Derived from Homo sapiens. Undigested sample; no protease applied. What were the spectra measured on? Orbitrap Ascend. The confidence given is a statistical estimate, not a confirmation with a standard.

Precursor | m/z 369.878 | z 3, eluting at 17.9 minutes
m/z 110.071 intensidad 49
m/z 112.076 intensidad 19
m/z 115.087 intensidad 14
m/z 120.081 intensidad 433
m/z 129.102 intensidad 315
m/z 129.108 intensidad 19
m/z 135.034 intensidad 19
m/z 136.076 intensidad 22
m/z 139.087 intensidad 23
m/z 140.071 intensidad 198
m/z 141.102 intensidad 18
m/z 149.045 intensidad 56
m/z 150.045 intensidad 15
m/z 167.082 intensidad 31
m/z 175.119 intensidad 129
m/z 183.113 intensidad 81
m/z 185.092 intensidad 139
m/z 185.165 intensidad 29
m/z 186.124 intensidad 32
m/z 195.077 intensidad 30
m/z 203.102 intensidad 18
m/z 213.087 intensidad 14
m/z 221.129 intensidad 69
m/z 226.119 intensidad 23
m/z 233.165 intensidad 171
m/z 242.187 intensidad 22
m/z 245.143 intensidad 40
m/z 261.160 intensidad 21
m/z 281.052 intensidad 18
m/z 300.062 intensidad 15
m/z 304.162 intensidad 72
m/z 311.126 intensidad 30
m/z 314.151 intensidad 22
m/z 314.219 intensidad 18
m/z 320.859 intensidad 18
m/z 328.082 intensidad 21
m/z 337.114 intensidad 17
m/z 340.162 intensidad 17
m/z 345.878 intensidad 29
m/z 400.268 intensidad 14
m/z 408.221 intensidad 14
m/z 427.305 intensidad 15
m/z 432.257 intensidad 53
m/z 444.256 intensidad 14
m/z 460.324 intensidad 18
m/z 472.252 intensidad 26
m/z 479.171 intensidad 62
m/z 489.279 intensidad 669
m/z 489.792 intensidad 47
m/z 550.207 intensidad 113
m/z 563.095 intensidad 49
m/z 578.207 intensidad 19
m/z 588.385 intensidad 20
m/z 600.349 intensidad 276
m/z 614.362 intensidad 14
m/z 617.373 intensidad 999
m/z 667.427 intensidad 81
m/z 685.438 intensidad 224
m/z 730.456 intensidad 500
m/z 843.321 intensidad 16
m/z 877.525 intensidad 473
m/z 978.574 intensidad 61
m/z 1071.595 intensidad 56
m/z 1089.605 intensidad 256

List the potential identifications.
ETFIKGKER
Certainty: very high

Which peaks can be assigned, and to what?
120.08 imm F | 175.12 y(1) | 186.12 internal KG | 203.10 a(2) | 213.09 b(2)-18 | 233.17 internal FI-28 | 242.19 internal IK | 245.14 y(4)^2 | 261.16 internal FI | 304.16 y(2) | 314.22 internal KGK | 427.31 internal IKGK | 432.26 y(3) | 472.25 y(4)-17 | 489.28 y(4) | 489.79 y(8)^2 | 600.35 y(5)-17 | 617.37 y(5) | 730.46 y(6) | 877.53 y(7) | 978.57 y(8)

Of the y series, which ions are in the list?
y1, y2, y3, y4, y5, y6, y7 and y8.

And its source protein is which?
Transcriptional repressor CTCF (CTCF, P49711), residues 14 to 22.

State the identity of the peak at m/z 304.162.
The ion y(2) accounts for m/z 304.162: the last 2 residues (ER), charge 1+.

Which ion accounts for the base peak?
The signal at m/z 617.373 corresponds to y(5), namely the last 5 residues (KGKER), charge 1+.